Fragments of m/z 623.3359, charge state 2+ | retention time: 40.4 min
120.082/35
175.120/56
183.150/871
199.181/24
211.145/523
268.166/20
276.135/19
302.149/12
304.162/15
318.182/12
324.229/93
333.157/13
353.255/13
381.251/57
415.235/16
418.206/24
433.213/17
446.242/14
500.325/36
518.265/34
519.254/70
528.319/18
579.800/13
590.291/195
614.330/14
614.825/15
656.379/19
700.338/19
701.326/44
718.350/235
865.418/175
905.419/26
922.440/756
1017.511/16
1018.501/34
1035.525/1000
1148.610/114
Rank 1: PILGFQATNER - very strong
Modified residues: none
Molecular formula: C55H88N16O17
Mass error: +4.7 ppm
Share of listed intensity explained: 98%
Source protein: NudC domain-containing protein 1 (NUDCD1, Q96RS6)
Position in protein: 555-565
Order not fixed by the main ion series: none
Assigned peaks:
- 1035.525: y9
- 183.150: a2
- 922.440: y8
- 211.145: b2
- 718.350: y6
- 590.291: y5
- 865.418: y7
- 1148.610: y10
- 324.229: b3
- 519.254: y4
- 381.251: b4
- 175.120: y1
- 701.326: y6-NH3
- 500.325: a5
- 120.082: immonium F
- 1018.501: y9-NH3
- 518.265: y9++
- 905.419: y8-NH3
- 418.206: y3
- 656.379: b6
- 700.338: y6-H2O
- 276.135: internal FQ
- 528.319: b5
- 433.213: y7++
- 1017.511: y9-H2O
- 304.162: y2
- 614.825: precursor-NH3++
- 446.242: internal LGFQ
- 614.330: precursor-H2O++
- 333.157: internal GFQ
- 353.255: a4
- 318.182: internal LGF

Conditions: The sample material stems from Homo sapiens. Ions fragmented via HCD.